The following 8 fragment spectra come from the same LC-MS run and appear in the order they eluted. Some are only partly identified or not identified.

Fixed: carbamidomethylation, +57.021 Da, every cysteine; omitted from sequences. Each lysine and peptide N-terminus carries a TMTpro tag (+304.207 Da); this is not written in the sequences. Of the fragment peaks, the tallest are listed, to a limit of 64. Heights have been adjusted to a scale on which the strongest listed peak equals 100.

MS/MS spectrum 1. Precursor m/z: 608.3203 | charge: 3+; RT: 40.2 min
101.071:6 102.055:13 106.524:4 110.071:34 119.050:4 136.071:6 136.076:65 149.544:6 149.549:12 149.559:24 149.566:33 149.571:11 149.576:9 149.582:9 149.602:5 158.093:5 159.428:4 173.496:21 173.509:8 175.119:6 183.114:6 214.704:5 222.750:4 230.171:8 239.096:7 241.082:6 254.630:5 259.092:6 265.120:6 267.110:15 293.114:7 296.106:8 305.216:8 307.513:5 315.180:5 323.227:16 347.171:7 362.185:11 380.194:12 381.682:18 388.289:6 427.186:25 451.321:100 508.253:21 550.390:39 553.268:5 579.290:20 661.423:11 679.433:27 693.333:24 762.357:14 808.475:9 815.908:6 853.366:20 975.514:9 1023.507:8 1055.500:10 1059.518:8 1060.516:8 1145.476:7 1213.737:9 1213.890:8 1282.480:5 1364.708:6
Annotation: none made
Putative IDs: not identified

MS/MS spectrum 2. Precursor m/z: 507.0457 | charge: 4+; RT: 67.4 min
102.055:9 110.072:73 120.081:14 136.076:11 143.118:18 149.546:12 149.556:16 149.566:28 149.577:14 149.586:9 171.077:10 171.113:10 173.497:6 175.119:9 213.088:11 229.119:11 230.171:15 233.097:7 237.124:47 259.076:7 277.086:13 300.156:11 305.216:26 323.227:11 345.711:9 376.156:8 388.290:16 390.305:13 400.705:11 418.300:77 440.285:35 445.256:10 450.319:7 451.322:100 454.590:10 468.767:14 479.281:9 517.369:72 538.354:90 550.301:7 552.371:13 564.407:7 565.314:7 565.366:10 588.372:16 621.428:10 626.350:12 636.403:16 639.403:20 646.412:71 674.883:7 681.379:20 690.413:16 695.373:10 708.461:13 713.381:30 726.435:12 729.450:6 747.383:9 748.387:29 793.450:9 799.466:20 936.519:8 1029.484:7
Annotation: none made
Putative IDs: none found

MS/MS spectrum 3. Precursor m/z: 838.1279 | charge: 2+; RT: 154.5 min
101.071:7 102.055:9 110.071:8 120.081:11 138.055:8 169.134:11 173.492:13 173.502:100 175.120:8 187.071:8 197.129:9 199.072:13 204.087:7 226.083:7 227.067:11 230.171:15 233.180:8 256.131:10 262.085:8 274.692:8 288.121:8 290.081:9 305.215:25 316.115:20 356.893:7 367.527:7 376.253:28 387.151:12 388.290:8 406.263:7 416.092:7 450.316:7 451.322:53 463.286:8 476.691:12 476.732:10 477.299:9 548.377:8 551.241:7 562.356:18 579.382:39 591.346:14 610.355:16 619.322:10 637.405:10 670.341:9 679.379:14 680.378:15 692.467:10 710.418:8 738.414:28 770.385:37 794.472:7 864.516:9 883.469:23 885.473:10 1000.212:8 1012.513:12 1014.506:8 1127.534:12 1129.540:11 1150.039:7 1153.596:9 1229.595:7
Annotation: none made
Putative IDs: no confident match
A peptide near this m/z would explain some peaks: ASFCLEDTECEGDIQK, charge 3, m/z 837.41; its peaks: 451.322 = y1, 463.286 = b2, 579.382 = y2, 610.355 = b3, 692.467 = y3, 770.385 = b4, 864.516 = y5, 883.469 = b5, 1012.513 = b6, 1127.534 = b7

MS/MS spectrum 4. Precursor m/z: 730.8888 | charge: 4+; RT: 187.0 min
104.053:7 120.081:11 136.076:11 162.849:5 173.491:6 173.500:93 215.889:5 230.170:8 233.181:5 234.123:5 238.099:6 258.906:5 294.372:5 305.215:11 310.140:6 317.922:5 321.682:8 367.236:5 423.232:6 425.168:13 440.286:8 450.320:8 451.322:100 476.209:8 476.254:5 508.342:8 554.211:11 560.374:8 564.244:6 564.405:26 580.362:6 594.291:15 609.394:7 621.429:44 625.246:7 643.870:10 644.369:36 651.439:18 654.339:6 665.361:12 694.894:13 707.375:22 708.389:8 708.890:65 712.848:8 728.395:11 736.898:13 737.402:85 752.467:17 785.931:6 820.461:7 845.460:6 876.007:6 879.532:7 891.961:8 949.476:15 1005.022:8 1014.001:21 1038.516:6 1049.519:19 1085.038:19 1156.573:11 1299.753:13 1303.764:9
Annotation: none made
Putative IDs: unidentified

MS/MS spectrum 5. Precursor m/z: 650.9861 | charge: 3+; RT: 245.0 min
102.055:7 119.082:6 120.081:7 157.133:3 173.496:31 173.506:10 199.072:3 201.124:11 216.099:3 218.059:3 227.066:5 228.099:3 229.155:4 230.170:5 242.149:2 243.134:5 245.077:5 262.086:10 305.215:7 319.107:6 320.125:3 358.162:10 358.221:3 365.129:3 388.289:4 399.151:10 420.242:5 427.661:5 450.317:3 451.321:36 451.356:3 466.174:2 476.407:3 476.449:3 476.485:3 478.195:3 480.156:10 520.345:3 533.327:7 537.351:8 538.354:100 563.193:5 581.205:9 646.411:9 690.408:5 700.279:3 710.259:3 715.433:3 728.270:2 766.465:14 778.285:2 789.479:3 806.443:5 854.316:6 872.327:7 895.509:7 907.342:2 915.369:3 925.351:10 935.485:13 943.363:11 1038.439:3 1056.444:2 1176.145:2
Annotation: none made
Putative IDs: unassigned

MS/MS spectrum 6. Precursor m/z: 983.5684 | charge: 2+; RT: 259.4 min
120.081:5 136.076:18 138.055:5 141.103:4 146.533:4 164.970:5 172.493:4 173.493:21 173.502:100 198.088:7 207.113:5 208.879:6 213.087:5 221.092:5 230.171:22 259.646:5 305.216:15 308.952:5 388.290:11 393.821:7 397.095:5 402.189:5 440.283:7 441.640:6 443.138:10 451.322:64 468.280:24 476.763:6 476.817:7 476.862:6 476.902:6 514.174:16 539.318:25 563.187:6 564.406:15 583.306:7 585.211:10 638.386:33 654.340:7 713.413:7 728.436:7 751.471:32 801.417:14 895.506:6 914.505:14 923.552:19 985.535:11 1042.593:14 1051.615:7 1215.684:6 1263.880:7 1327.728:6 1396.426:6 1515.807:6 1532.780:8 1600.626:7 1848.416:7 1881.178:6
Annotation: 120.081 = imm F, 136.076 = imm Y, 305.216 = whole tag, 440.283 = a1, 451.322 = y1, 468.280 = b1, 539.318 = b2, 638.386 = b3, 713.413 = y3, 751.471 = b4, 923.552 = y5, 1042.593 = b6, 1051.615 = y6
Putative IDs:
- YAVLYQPLFDK selected as M+1: highly likely
Calculated mass: 1964.1268 Da

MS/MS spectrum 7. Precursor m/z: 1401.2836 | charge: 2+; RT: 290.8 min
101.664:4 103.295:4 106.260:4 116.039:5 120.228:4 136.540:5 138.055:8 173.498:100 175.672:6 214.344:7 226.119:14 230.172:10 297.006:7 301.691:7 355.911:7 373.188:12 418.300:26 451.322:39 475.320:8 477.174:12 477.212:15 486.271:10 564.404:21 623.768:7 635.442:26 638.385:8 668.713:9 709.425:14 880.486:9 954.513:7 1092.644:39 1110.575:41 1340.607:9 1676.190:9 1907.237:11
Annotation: none made
Putative IDs: none found
A peptide near this m/z would explain some peaks: LGYAGNTEPQFIIPSCIAIK, charge 2, m/z 1400.78; its peaks: 451.322 = y1, 475.320 = b2, 564.404 = y2, 635.442 = y3, 638.385 = b3, 709.425 = b4, 880.486 = b6, 1092.644 = y7, 1110.575 = b8

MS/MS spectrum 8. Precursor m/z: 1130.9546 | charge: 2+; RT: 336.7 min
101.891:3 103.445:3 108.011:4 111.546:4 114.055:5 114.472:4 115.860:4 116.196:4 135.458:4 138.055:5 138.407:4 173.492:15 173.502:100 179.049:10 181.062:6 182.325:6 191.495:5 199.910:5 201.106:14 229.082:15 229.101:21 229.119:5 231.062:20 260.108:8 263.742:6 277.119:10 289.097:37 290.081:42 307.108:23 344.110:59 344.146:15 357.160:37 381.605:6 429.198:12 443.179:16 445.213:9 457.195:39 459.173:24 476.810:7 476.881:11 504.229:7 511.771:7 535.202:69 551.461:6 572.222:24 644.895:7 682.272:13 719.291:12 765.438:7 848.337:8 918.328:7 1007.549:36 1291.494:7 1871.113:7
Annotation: none made
Putative IDs: no peptide assigned

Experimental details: Biological source: Mus musculus. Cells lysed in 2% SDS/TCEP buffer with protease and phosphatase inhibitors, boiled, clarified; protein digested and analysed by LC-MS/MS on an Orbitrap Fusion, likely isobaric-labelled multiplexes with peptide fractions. Proteins were cut into peptides with trypsin. Mass spectrometer: Orbitrap Fusion. Fragmentation method: HCD.